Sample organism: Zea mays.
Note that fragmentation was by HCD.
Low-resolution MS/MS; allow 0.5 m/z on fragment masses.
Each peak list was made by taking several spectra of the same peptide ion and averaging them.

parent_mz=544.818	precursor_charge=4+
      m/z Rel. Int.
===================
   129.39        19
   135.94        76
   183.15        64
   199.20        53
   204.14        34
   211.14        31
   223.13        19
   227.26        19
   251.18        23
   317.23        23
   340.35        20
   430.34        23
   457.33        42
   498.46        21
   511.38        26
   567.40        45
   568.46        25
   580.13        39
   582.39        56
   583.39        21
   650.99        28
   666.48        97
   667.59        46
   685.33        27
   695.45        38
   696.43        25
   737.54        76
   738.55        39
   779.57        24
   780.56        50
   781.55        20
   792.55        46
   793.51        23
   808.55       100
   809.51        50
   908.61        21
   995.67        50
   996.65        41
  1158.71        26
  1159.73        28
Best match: LLARPDAAPLYSELVHLLGK, secure
Molecular formula: C101H166N26O27; Calculated monoisotopic mass: 2175.2416 Da; Matched intensity: 58%; Order not fixed by the main ion series: A3-A7, P9-L10, L14-V15, G19-K20
Interpreted peaks:
199.20: a2+
204.14: y2+
227.26: b2+
317.23: y3+
430.34: y4+
457.33: y12+++
498.46: y9++ or y14-H2O+++
567.40: y5+
580.13: y10++
650.99: y18+++
666.48: y6+ or b6+
685.33: y12++
737.54: b7+
738.55: b7+ isotope
779.57: y7+
780.56: a8+
808.55: b8+
809.51: b8+ isotope
908.61: y8+
995.67: y9+
1158.71: y10+